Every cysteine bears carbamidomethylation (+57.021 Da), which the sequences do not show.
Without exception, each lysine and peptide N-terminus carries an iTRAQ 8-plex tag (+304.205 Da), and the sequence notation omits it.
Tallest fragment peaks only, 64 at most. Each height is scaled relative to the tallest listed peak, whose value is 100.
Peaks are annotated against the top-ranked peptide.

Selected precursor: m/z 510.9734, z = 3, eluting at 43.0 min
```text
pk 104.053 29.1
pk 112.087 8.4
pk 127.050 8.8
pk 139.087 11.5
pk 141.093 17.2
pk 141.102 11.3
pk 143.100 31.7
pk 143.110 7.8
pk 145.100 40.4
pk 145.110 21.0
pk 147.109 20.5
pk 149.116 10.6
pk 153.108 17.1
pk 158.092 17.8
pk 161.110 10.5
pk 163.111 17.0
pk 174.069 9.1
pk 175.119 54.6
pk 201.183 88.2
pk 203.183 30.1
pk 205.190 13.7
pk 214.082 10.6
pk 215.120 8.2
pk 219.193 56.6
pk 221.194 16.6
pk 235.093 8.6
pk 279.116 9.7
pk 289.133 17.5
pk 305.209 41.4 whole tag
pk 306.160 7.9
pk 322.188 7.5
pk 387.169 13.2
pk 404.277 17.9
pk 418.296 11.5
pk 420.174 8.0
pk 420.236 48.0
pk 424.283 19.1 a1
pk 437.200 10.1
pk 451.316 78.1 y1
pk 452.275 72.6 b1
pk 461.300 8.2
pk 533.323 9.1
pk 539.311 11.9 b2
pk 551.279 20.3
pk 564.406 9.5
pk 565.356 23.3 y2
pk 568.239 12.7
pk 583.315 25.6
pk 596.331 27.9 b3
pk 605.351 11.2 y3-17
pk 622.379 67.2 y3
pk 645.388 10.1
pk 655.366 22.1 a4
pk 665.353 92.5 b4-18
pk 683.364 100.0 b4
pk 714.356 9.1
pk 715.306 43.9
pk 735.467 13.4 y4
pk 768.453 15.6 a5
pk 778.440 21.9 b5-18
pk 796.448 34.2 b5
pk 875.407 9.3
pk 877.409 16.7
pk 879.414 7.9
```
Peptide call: FSGSILGNK
Chance of being right: 0.50
Other contenders: FSGSLIGNK - 0.50
Observed mass: 1529.898 Da

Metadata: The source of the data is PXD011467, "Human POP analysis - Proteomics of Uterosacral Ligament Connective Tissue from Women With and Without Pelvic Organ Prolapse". Organism(s): Homo sapiens. Sample details: material: uterosacral ligament connective tissue. Digestion enzyme: trypsin. The mass spectrometer was Q Exactive.